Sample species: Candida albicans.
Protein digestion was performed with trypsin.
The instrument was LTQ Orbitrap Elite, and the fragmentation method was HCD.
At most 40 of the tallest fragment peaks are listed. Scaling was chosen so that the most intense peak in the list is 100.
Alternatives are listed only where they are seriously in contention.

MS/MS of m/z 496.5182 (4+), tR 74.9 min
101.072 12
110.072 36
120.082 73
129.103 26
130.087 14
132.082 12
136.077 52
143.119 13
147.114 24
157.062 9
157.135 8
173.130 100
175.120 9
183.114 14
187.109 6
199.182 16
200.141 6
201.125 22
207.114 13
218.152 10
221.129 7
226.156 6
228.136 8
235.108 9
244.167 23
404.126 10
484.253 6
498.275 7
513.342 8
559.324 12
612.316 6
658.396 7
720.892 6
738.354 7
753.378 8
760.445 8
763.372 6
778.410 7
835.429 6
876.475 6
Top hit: SLLNN[Deamidated]SHLLHQIQHEAK
Match confidence: medium
Could also be: SLLN[Deamidated]NSHLLHQIQHEAK [very low]
Annotated peaks, taking the likeliest candidate:
101.072 12 imm(Q)
110.072 36 imm(H)
120.082 73 ?
129.103 26 y1-H2O
130.087 14 y1-NH3
132.082 12 ?
136.077 52 ?
143.119 13 ?
147.114 24 y1
157.062 9 ?
157.135 8 ?
173.130 100 a2
175.120 9 ?
183.114 14 b2-H2O
187.109 6 ?
199.182 16 ?
200.141 6 y2-H2O
201.125 22 b2
207.114 13 ?
218.152 10 y2
221.129 7 ?
226.156 6 ?
228.136 8 ?
235.108 9 ?
244.167 23 ?
404.126 10 ?
484.253 6 y4
498.275 7 ?
513.342 8 ?
559.324 12 ?
612.316 6 y5
658.396 7 ?
720.892 6 y12++
738.354 7 ?
753.378 8 ?
760.445 8 ?
763.372 6 ?
778.410 7 y13++
835.429 6 y14++
876.475 6 ?